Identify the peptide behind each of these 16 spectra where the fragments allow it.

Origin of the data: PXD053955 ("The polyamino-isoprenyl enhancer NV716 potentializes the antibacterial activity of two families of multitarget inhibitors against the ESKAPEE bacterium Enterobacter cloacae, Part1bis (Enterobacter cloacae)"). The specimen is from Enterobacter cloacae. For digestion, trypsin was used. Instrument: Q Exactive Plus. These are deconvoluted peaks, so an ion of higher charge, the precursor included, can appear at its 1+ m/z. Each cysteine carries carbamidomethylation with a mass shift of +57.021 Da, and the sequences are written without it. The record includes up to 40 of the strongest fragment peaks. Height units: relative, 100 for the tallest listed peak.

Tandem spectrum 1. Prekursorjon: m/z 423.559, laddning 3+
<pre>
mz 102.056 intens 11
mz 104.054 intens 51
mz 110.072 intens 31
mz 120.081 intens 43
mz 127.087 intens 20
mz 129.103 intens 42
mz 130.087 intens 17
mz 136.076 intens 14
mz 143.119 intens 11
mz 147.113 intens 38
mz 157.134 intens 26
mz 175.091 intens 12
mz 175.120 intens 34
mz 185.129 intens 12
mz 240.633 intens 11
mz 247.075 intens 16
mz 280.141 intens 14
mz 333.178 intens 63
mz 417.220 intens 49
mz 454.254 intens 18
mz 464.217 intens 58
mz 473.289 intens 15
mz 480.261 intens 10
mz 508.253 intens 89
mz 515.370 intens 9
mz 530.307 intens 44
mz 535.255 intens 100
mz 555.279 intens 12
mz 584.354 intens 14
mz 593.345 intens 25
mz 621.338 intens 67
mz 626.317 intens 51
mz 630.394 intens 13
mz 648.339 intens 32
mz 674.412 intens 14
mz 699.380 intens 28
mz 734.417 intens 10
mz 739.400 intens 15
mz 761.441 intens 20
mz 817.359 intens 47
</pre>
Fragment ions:
mz,ion
147.113,y1 +K
333.178,y3 +GE
464.217,y4 +M
535.255,y5 +A
648.339,y6 +L
280.141,b3 +AAH
508.253,b5 +EV
621.338,b6 +L
734.417,b7 +L
129.103,y1-18
130.087,y1-17
480.261,a5
593.345,a6
157.134,int. LA-28
185.129,int. LA
102.056,Imm-E
104.054,Imm-M
110.072,Imm-H
Putative peptide: AAHEVLLAMGEK
P(correct): 0.99
Other candidates: none in contention
Modified residues: none | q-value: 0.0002 | Observed mass: 1267.655 Da

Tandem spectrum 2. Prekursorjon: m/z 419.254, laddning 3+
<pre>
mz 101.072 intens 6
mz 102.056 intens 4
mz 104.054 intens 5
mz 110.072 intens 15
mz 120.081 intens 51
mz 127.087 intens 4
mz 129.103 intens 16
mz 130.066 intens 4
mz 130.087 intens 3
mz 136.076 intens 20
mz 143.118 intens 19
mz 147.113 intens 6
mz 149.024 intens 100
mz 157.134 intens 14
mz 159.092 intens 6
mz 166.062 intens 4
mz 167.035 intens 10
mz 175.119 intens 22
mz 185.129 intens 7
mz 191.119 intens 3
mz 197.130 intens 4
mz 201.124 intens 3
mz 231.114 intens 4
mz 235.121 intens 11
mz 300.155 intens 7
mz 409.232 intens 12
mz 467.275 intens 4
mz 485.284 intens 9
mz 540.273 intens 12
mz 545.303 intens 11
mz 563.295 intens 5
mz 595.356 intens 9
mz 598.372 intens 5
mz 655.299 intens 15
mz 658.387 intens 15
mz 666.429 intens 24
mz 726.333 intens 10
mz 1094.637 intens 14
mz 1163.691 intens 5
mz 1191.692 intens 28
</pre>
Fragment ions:
mz,ion
175.119,y1 +R
545.303,y4 +EQL
658.387,y5 +L
485.284,b4
598.372,b5 +L
467.275,b4-18
101.072,Imm-Q
102.056,Imm-E
Putative peptide: RVQTLLEQLR
P(correct): 0.90
Other candidates: none in contention
Modified residues: none | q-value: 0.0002 | Observed mass: 1254.740 Da

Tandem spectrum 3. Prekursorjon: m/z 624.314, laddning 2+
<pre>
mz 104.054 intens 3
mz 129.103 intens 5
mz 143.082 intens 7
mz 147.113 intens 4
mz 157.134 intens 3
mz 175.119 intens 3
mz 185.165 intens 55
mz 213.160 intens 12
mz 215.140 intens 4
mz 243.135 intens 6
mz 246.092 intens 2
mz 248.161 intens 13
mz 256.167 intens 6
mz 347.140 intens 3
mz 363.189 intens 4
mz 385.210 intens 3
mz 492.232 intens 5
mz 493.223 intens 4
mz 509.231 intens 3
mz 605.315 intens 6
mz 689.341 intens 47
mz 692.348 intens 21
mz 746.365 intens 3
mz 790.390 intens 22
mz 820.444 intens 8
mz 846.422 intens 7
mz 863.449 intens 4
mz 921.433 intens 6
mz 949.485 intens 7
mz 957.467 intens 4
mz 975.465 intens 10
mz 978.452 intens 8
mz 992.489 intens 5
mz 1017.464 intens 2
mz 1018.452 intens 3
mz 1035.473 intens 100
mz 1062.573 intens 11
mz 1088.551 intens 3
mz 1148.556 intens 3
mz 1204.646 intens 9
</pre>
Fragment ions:
mz,ion
175.119,y1 +R
493.223,y4 +CSA
689.341,y6 +PV
790.390,y7 +T
921.433,y8 +M
978.452,y9 +G
1035.473,y10 +G
1148.556,y11 +I
213.160,b2 +VI
1017.464,y10-18
1018.452,y10-17
509.231,y10-18^2
185.165,a2
246.092,int. GGM
347.140,int. VCS
104.054,Imm-M
Putative peptide: VIGGMTPVCSAR
P(correct): 0.99
Other candidates: none in contention
Modified residues: only the fixed ones | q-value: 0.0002 | Observed mass: 1246.613 Da

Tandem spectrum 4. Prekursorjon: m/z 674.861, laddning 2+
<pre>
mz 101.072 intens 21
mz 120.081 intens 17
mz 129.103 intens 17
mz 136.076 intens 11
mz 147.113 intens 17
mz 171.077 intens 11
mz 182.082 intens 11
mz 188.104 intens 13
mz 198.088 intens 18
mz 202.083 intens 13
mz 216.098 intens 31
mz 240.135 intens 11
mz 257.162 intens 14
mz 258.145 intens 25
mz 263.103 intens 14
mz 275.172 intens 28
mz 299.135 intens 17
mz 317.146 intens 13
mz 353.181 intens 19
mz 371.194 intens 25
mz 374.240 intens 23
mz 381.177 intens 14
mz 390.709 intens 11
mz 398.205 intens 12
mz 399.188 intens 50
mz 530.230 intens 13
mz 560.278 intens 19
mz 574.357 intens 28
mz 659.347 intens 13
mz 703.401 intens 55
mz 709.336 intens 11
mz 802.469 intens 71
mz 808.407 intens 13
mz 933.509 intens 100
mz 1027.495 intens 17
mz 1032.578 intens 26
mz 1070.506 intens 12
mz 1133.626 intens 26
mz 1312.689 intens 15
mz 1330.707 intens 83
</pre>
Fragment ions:
mz,ion
147.113,y1 +K
275.172,y2 +Q
374.240,y3 +V
574.357,y5 +SL
703.401,y6 +E
802.469,y7 +V
933.509,y8 +M
1032.578,y9 +V
1133.626,y10 +T
216.098,b2 +QS
317.146,b3 +T
129.103,y1-18
257.162,y2-18
258.145,y2-17
198.088,b2-18
299.135,b3-18
398.205,b4-18
399.188,b4-17
530.230,b5-17
101.072,a1
188.104,a2
Putative peptide: QSTVMVESLVQK
P(correct): 0.99
Other candidates: none in contention
Modified residues: none | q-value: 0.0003 | Observed mass: 1347.707 Da

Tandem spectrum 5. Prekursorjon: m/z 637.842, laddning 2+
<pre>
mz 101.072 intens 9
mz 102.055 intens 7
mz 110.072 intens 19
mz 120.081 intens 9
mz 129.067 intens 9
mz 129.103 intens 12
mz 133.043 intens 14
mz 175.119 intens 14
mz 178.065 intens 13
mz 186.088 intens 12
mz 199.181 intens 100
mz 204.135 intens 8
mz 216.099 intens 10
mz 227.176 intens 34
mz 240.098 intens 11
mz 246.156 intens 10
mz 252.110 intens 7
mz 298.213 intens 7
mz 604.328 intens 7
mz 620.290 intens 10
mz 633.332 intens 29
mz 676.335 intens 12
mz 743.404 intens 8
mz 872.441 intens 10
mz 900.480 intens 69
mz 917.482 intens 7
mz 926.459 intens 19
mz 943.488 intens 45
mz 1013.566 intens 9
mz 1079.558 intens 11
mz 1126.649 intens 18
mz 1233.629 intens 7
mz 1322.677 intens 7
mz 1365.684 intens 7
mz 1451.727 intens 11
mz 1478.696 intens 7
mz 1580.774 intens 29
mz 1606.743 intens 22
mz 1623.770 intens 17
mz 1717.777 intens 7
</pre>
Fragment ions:
mz,ion
204.135,y2 +GK
633.332,y6
129.103,y1-18
120.081,Imm-F
Putative peptide: LDDKIGNFAPGK
P(correct): 0.60
Other candidates: none in contention
Observed mass: 1273.669 Da

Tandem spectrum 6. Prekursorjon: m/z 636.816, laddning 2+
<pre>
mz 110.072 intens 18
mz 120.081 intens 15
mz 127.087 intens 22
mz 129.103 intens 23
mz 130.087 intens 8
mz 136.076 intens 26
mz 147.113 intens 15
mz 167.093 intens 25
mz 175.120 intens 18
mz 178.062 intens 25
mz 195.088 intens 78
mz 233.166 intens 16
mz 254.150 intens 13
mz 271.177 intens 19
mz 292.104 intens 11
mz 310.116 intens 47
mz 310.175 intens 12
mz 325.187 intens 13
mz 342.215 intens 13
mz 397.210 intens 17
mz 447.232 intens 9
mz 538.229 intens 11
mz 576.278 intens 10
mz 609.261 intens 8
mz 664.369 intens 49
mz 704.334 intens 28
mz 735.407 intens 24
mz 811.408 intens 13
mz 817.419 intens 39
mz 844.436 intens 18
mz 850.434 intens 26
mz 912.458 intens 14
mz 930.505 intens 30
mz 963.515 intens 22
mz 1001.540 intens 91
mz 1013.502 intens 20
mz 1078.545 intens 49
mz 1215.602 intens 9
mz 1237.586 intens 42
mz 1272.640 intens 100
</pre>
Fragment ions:
mz,ion
147.113,y1 +K
310.175,y2 +Y
397.210,y3 +S
664.369,y6 +PGL
735.407,y7 +A
850.434,y8 +D
963.515,y9 +I
1078.545,y10 +D
1215.602,y11 +H
195.088,b2 +GH
310.116,b3 +D
538.229,b5 +ID
609.261,b6 +A
129.103,y1-18
130.087,y1-17
292.104,b3-18
167.093,a2
110.072,Imm-H
136.076,Imm-Y
Putative peptide: GHDIDAPGLSYK
P(correct): 0.99
Other candidates: none in contention
Modified residues: none | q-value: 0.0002 | Observed mass: 1271.617 Da

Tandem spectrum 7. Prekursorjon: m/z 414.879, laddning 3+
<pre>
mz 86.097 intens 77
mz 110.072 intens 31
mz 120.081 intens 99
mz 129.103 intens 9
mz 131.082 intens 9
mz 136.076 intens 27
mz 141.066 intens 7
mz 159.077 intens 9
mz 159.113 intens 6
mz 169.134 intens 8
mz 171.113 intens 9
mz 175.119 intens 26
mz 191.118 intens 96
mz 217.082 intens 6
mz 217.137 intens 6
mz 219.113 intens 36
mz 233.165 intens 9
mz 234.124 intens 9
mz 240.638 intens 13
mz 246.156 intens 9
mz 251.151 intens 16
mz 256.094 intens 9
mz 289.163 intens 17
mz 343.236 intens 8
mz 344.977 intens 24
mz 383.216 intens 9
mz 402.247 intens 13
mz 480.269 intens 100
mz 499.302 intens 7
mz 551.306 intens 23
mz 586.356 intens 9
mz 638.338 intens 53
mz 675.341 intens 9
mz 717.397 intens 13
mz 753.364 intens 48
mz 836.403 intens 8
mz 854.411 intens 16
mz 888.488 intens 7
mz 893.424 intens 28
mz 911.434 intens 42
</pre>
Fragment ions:
mz,ion
175.119,y1 +R
246.156,y2 +A
383.216,y3 +H
480.269,y4 +P
240.638,y4^2
551.306,y5 +A
638.338,y6 +S
753.364,y7 +D
854.411,y8 +T
911.434,y9 +G
219.113,b2 +AF
836.403,y8-18
893.424,y9-18
191.118,a2
131.082,int. GT-28
141.066,int. GT-18
159.077,int. GT
171.113,int. LG
217.082,int. TD
86.097,Imm-L/I
110.072,Imm-H
120.081,Imm-F
Putative peptide: AFLGTDSAPHAR
P(correct): 0.99
Other candidates: none in contention
Modified residues: none | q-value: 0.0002 | Observed mass: 1241.615 Da

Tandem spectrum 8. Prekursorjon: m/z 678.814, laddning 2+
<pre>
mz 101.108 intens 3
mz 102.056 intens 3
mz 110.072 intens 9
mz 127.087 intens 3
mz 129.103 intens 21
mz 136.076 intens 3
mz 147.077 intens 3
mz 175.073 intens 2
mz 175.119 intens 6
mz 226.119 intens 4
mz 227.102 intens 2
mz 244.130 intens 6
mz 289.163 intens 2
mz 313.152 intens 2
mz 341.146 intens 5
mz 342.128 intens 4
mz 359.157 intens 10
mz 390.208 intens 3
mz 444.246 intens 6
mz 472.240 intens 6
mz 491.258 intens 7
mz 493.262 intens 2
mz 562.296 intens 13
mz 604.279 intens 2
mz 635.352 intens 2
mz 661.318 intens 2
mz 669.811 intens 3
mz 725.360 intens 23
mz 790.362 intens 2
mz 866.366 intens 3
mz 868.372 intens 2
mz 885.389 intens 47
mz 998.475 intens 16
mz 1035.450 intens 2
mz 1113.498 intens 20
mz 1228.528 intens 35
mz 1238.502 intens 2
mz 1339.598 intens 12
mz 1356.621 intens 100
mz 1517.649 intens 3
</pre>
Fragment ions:
mz,ion
175.119,y1 +R
289.163,y2 +N
390.208,y3 +T
491.258,y4 +T
562.296,y5 +A
725.360,y6 +Y
885.389,y7 +C
998.475,y8 +I
1113.498,y9 +D
1228.528,y10 +D
244.130,b2 +KD
359.157,b3 +D
472.240,b4 +I
866.366,b7 +CYA
868.372,y7-17
226.119,b2-18
227.102,b2-17
341.146,b3-18
342.128,b3-17
101.108,a1
444.246,a4
669.811,precursor-18^2
1356.621,precursor
136.076,Imm-Y
Putative peptide: KDDICYATTNR
P(correct): 0.99
Other candidates: none in contention
Modified residues: only the fixed ones | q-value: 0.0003 | Observed mass: 1355.613 Da

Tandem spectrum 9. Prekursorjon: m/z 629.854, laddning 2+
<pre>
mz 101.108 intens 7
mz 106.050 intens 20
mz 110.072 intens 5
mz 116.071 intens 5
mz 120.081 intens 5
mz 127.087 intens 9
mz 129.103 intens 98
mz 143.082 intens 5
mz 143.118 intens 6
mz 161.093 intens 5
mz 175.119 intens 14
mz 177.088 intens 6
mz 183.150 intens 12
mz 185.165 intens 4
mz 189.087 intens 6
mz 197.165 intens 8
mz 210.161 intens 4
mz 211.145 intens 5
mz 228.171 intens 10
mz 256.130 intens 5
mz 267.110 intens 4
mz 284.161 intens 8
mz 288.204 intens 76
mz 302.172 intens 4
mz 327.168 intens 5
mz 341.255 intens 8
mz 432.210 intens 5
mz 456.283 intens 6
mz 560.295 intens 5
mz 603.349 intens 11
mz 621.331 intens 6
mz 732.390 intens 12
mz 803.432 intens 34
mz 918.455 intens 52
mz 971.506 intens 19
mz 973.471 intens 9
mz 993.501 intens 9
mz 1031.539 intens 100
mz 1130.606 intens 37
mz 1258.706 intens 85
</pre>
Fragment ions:
mz,ion
175.119,y1 +R
288.204,y2 +L
603.349,y5 +SLD
732.390,y6 +E
803.432,y7 +A
918.455,y8 +D
1031.539,y9 +I
1130.606,y10 +V
228.171,b2 +KV
341.255,b3 +I
456.283,b4 +D
971.506,b9
210.161,b2-18
211.145,b2-17
101.108,a1
1258.706,precursor
Putative peptide: KVIDAESLDLR
P(correct): 0.99
Other candidates: none in contention
Modified residues: none | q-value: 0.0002 | Observed mass: 1257.693 Da

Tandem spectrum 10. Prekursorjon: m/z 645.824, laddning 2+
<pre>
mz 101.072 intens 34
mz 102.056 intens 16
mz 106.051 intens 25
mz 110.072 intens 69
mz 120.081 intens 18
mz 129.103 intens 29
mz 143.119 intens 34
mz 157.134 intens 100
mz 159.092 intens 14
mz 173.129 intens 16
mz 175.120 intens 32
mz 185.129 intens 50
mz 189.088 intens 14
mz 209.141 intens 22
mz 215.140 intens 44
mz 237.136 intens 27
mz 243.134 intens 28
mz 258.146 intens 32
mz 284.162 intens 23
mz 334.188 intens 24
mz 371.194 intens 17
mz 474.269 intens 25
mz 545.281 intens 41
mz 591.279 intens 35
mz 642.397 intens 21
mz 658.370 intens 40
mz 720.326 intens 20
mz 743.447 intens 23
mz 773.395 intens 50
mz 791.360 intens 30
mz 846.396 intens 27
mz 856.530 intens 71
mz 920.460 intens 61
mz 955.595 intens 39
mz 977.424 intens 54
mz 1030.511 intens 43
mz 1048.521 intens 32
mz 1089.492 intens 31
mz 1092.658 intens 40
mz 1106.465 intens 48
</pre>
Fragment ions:
mz,ion
175.120,y1 +R
545.281,y4 +NQQ
658.370,y5 +I
773.395,y6 +D
920.460,y7 +F
1048.521,y8 +Q
243.134,b2 +LE
371.194,b3 +Q
1030.511,y8-18
215.140,a2
101.072,Imm-Q
102.056,Imm-E
120.081,Imm-F
Putative peptide: LEQFDINQQR
P(correct): 0.99
Other candidates: none in contention
Modified residues: none | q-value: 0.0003 | Observed mass: 1289.633 Da

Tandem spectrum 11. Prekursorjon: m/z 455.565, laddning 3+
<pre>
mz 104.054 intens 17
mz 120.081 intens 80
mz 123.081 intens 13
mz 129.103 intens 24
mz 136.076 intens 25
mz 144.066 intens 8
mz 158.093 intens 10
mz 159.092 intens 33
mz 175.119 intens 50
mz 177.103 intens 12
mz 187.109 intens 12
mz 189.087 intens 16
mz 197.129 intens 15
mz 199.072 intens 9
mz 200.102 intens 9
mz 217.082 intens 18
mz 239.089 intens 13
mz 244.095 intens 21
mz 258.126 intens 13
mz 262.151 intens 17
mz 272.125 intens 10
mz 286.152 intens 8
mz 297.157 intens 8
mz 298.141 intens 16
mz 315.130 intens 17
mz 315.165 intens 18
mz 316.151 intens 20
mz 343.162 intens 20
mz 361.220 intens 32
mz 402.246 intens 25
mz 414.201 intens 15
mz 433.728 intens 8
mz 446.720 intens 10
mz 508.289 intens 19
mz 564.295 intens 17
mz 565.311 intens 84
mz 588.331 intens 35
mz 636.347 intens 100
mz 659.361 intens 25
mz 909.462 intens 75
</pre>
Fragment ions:
mz,ion
175.119,y1 +R
262.151,y2 +S
361.220,y3 +V
508.289,y4 +F
565.311,y5 +G
636.347,y6 +A
217.082,b2 +DT
316.151,b3 +V
158.093,y1-17
199.072,b2-18
298.141,b3-18
189.087,a2
187.109,int. VS
200.102,int. AQ
244.095,int. QD
315.130,int. AQD
343.162,int. QDV
414.201,int. VAQD
120.081,Imm-F
Putative peptide: DTVAQDVAGFVSR
P(correct): 0.99
Other candidates: none in contention
Modified residues: none | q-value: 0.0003 | Observed mass: 1363.673 Da

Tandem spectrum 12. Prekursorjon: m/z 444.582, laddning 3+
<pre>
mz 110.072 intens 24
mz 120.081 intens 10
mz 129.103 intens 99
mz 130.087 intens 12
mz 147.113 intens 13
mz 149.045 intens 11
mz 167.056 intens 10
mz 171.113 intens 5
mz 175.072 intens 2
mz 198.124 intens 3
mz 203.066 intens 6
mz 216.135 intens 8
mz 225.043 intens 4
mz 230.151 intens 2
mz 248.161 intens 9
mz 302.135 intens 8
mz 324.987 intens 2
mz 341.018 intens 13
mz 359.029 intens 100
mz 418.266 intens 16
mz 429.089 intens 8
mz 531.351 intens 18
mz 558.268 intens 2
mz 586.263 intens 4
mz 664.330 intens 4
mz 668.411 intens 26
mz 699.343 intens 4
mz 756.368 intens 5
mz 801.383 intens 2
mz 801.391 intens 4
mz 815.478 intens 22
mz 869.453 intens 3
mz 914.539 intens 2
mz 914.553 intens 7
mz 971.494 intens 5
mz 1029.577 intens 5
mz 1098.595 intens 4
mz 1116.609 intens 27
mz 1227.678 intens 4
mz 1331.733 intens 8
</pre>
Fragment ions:
mz,ion
147.113,y1 +K
248.161,y2 +T
418.266,y4 +GL
531.351,y5 +L
668.411,y6 +H
815.478,y7 +F
1029.577,y9 +DV
1116.609,y10 +S
216.135,b2 +SK
664.330,b6
801.391,b7 +H
971.494,b9 +LG
129.103,y1-18
130.087,y1-17
230.151,y2-18
1098.595,y10-18
1227.678,y11-17
198.124,b2-18
1331.733,precursor
171.113,int. LG
175.072,int. SD-28
203.066,int. SD
302.135,int. SDV
110.072,Imm-H
120.081,Imm-F
Putative peptide: SKSDVFHLGLTK
P(correct): 0.99
Other candidates: none in contention
Modified residues: none | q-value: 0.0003 | Observed mass: 1330.724 Da

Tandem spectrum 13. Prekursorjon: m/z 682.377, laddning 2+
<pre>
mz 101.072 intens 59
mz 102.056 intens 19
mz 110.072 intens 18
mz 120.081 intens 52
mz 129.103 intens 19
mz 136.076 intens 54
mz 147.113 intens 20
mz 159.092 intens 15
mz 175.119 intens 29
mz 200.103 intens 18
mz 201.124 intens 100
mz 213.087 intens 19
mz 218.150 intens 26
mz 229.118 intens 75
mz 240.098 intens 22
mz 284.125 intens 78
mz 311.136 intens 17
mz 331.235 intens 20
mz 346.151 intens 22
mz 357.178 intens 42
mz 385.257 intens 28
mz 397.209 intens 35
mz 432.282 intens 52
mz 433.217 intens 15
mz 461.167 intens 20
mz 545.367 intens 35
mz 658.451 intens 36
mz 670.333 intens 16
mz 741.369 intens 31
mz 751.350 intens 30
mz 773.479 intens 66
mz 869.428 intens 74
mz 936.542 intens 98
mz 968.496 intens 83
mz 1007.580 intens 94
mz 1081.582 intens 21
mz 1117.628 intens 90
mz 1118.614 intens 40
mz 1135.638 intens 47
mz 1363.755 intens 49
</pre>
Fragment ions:
mz,ion
147.113,y1 +K
218.150,y2 +A
331.235,y3 +L
432.282,y4 +T
545.367,y5 +L
658.451,y6 +L
773.479,y7 +D
936.542,y8 +Y
1007.580,y9 +A
1135.638,y10 +Q
229.118,b2 +VE
357.178,b3 +Q
129.103,y1-18
1117.628,y10-18
1118.614,y10-17
201.124,a2
1363.755,precursor
200.103,int. QA
101.072,Imm-Q
102.056,Imm-E
136.076,Imm-Y
Putative peptide: VEQAYDLLTLAK
P(correct): 0.99
Other candidates: none in contention
Modified residues: none | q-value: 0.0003 | Observed mass: 1362.739 Da

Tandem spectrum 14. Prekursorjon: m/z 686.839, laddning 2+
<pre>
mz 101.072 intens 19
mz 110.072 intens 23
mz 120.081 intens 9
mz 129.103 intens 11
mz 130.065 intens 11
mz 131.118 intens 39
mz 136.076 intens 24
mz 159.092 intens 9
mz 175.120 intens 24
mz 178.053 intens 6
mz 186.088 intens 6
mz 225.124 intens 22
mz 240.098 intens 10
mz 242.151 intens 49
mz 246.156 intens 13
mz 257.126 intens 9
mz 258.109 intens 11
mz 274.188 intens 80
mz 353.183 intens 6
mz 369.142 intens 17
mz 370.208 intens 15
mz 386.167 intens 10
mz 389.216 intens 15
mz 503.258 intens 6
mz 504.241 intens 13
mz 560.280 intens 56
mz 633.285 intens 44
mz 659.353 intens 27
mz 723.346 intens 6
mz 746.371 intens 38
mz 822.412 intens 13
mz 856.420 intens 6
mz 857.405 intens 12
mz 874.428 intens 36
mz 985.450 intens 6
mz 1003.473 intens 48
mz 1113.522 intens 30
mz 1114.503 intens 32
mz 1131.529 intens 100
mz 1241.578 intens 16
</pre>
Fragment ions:
mz,ion
175.120,y1 +R
274.188,y2 +V
389.216,y3 +D
504.241,y4 +D
633.285,y5 +E
746.371,y6 +I
874.428,y7 +Q
1003.473,y8 +E
1131.529,y9 +Q
242.151,b2 +LQ
370.208,b3 +Q
856.420,y7-18
857.405,y7-17
1113.522,y9-18
1114.503,y9-17
1241.578,y10-18
225.124,b2-17
353.183,b3-17
240.098,int. QE-18
257.126,int. QQ
258.109,int. QE
386.167,int. QQE
101.072,Imm-Q
Putative peptide: LQQEQIEDDVR
P(correct): 0.99
Other candidates: none in contention
Modified residues: none | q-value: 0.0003 | Observed mass: 1371.663 Da

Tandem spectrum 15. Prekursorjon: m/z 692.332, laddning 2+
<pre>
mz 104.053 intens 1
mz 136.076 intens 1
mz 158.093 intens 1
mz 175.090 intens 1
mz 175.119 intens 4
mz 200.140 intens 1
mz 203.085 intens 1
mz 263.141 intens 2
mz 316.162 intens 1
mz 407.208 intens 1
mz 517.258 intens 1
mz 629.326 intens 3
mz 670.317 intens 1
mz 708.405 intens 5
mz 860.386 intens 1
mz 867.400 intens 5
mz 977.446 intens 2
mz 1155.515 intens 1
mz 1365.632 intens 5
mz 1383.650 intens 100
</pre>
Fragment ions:
mz,ion
175.119,y1 +R
407.208,y3 +TM
867.400,y7
203.085,b2 +MA
517.258,b5 +ASR
977.446,b9
158.093,y1-17
175.090,a2
1383.650,precursor
104.053,Imm-M
136.076,Imm-Y
Putative peptide: MAASRPYAETMR
P(correct): 0.90
Other candidates: none in contention
Modified residues: none | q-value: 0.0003 | Observed mass: 1382.649 Da

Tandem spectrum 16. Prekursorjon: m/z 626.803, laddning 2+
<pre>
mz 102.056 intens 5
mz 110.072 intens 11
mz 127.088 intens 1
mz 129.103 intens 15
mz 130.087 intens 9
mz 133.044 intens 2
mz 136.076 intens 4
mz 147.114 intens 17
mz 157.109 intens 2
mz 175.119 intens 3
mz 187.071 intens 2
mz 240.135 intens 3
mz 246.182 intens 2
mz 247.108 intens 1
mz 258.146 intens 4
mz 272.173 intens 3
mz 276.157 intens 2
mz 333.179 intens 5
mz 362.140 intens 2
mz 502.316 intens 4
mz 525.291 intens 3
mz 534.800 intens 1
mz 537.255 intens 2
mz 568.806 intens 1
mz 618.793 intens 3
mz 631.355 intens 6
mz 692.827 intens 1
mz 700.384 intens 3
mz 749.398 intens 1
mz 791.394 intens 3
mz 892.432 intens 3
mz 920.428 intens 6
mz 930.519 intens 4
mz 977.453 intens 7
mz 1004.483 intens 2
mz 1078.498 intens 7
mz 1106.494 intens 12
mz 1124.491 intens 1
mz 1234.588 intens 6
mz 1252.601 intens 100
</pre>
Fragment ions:
mz,ion
147.114,y1 +K
276.157,y2 +E
333.179,y3 +G
502.316,b4
631.355,b5 +E
791.394,b6 +C
920.428,b7 +E
977.453,b8 +G
1106.494,b9 +E
129.103,y1-18
130.087,y1-17
258.146,y2-18
1078.498,y9-18
892.432,a7
1252.601,precursor
102.056,Imm-E
133.044,Imm-C(cam)
Putative peptide: RFVVECEGEK
P(correct): 0.99
Other candidates: none in contention
Modified residues: only the fixed ones | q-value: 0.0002 | Observed mass: 1251.591 Da